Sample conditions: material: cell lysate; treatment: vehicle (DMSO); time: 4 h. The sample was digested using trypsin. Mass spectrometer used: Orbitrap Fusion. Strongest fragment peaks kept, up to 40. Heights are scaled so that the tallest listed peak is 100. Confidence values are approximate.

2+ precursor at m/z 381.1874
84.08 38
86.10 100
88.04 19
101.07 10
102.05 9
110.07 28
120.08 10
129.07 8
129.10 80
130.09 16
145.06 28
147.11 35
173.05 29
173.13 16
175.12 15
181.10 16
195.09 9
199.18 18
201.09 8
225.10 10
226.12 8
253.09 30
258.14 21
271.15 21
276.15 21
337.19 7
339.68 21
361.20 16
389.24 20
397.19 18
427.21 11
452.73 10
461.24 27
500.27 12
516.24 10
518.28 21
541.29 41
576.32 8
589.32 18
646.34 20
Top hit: DAGELEK
Confidence in the match: 70%
Runners-up: DGAELEK (confidence 25%)
These differ by one swap of neighbours.
Precursor neutral mass: 760.360 Da
Ion assignments, assuming the first:
84.08	imm(K-NH3)
86.10	imm(L/I)
88.04	a1
102.05	imm(E)
129.10	y1-H2O
130.09	y1-NH3
147.11	y1
258.14	y2-H2O
276.15	y2
389.24	y3
500.27	y4-H2O
518.28	y4
646.34	y6